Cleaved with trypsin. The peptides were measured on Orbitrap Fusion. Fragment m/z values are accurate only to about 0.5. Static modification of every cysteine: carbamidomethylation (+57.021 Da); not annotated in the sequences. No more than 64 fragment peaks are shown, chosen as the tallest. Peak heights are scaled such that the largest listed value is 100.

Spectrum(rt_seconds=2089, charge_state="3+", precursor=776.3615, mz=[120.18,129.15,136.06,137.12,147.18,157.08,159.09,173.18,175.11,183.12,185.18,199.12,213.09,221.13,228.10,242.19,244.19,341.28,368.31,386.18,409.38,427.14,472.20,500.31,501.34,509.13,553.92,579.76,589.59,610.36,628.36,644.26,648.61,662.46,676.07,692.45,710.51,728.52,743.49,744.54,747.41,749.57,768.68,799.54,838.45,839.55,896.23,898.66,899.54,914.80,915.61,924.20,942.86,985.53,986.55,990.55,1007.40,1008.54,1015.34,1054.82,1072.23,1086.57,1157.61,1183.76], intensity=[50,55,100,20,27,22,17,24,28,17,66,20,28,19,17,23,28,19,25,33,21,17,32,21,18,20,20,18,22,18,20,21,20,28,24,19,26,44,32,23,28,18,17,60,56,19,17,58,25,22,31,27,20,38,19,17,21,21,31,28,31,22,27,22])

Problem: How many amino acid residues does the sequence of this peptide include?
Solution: The peptide has 20 residues.

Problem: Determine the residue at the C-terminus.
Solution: K (lysine).

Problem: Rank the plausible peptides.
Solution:
1. SPNSLYSEEYATFGEDKVYK 99%

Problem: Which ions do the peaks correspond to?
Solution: F immonium (120.18), y1-H2O (129.15), Y immonium (136.06), y1 (147.18), a2 (157.08), b2 (185.18), b4 (386.18), y3 (409.38), b6-H2O (644.26), b6 (662.46), y7 (838.45), y7 M+1 (839.55), b16^2 (896.23), y15^2 (914.80), y8 (985.53), y8 M+1 (986.55), b9 (1007.40), y17^2 (1015.34), y18^2 (1072.23), y9 (1086.57), y10 (1157.61)

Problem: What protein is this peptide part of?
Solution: Argininosuccinate synthase (argG, P57158), residues 360 to 379.

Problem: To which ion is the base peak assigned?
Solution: m/z 136.06 is Y immonium: the immonium ion of tyrosine.

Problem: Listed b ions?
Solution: b2, b4, b6, b9 and b16.